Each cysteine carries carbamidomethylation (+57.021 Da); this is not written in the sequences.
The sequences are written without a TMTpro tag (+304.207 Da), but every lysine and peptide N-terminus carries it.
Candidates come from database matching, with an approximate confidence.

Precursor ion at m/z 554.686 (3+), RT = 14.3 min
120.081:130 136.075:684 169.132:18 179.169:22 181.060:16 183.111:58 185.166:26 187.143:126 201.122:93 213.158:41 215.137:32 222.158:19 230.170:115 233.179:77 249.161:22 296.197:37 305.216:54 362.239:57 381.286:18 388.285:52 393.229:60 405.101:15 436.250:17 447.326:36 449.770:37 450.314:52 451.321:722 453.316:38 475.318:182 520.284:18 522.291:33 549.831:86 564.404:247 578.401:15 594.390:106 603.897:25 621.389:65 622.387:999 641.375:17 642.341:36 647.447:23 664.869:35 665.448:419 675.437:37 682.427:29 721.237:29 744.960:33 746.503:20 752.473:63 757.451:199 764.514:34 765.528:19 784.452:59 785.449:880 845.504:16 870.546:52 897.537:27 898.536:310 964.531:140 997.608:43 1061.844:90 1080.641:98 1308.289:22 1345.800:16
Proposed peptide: GLFYLVTIK
Confidence: 99%
Modifications: only the fixed ones
Matched intensity: 78%
Cleavages seen: 8 of 8
Source protein: Methyltransferase HEMK2 (HEMK2, Q9Y5N5)
Protein positions: 167-175
Neutral mass: 1661.036 Da
Residues the ladder does not order: none
Matched peaks:
y1 451.321
y2 564.404
y3 665.448
y4 764.514
b1 362.239
b2 475.318
b3 622.387
b4 785.449
b5 898.536
b6 997.608
y3-H2O 647.447
y4-H2O 746.503
b7-H2O 1080.641
a2 447.326
a3 594.390
a4 757.451
internal VT-H2O 183.111
internal LV-CO 185.166
internal TI-CO 187.143
internal VT 201.122
internal LV 213.158
internal TI 215.137
imm(F) 120.081
imm(Y) 136.075
cleaved tag 305.216

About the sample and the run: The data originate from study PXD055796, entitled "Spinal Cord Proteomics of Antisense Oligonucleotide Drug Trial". Sample from Homo sapiens. The sample: run type: fraction series; material: spinal cord tissue; extract: high-pH reversed-phase peptide fraction; fraction: 60. The peptides come from proteins digested with trypsin. Instrument and fragmentation method: Orbitrap Astral, HCD.